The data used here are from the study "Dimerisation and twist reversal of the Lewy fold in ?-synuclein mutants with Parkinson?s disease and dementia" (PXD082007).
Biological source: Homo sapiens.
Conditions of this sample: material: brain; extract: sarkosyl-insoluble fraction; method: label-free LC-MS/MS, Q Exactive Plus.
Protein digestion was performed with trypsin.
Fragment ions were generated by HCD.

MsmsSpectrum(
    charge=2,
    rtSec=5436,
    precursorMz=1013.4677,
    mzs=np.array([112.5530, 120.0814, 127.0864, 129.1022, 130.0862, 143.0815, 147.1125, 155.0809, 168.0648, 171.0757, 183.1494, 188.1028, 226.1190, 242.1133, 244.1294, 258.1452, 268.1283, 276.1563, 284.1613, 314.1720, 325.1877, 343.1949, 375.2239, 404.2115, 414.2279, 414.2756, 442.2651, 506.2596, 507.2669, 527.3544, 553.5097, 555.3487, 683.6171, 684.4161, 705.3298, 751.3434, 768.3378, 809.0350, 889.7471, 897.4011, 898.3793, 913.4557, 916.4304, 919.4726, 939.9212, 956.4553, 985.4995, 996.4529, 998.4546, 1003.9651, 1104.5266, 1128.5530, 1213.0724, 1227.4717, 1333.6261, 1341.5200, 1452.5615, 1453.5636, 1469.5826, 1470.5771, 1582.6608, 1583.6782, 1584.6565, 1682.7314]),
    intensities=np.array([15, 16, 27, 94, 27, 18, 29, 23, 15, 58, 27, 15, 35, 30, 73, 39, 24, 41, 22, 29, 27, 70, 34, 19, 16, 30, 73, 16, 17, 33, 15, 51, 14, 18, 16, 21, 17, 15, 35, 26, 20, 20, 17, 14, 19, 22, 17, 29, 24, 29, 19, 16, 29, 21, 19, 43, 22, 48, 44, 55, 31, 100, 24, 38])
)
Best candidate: KDVVLMDDDVEC[+57.0215]TMVEK
Confidence in the match: 90%
Molecular formula: C83H140N20O32S3
Theoretical neutral mass: 2024.9105 Da
Precursor mass error: +5.1 ppm
Explained intensity: 39%
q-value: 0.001
Precursor neutral mass: 2024.921 Da
Matched peaks: 129.1022 = y1-H2O+; 130.0862 = y1-NH3+; 147.1125 = y1+; 226.1190 = b2-H2O+; 244.1294 = b2+; 258.1452 = y2-H2O+; 276.1563 = y2+; 314.1720 = int DVV; 325.1877 = b3-H2O+; 343.1949 = b3+; 375.2239 = y3+; 442.2651 = b4+; 506.2596 = y4+; 527.3544 = a5+; 555.3487 = b5+; 916.4304 = b8+; 1453.5636 = y12-H2O+; 1584.6565 = y13+